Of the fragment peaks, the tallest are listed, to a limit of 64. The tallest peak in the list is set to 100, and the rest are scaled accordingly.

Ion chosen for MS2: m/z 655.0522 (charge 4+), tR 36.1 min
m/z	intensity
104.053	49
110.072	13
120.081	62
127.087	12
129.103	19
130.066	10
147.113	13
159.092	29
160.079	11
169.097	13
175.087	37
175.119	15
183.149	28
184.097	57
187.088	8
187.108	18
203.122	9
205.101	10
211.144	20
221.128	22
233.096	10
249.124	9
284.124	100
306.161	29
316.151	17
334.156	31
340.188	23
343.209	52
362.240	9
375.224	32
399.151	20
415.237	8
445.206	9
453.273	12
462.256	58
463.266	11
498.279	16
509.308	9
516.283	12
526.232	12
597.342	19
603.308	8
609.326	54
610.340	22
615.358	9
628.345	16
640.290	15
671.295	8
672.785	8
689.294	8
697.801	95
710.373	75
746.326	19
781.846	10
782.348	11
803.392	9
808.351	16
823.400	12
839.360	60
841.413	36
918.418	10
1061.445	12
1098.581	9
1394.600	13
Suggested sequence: FWAHEHWGLDDPADVMTFSK[Succinyl]K - 99%
Calculated mass: 2616.1744 Da; Precursor error: +2.0 ppm; Intensity explained: 65%; Bonds covered: 15 of 20; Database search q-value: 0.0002; Precursor neutral mass: 2616.180 Da; Stretches of unproven order: F1-W2, A3-E5, W7-G8, L9-D10
Interpreted peaks: 104.05 is immonium M | 110.07 is immonium H | 120.08 is immonium F | 129.10 is y1-H2O | 147.11 is y1 | 159.09 is immonium W | 169.10 is PA internal | 205.10 is MT-CO internal | 221.13 is TF-CO internal | 233.10 is MT internal | 249.12 is TF internal | 284.12 is DPA internal | 306.16 is a2 | 316.15 is SK[Succinyl] internal | 334.16 is b2 | 375.22 is y2 | 399.15 is DDPA internal | 462.26 is y3 | 526.23 is b8(2+) | 609.33 is y4 | 640.29 is b10(2+) | 671.30 is b5 | 697.80 is b11(2+) | 710.37 is y5 | 746.33 is b12(2+) | 781.85 is b13(2+) | 782.35 is b13(2+) isotope | 808.35 is b6 | 823.40 is y6-H2O | 839.36 is b14(2+) | 841.41 is y6 | 1394.60 is b11

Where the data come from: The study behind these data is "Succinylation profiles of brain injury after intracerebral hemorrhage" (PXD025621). The biological material was derived from Mus musculus. Enzymatic digestion was performed using trypsin. Fragmentation by HCD; spectra measured on Q Exactive HF.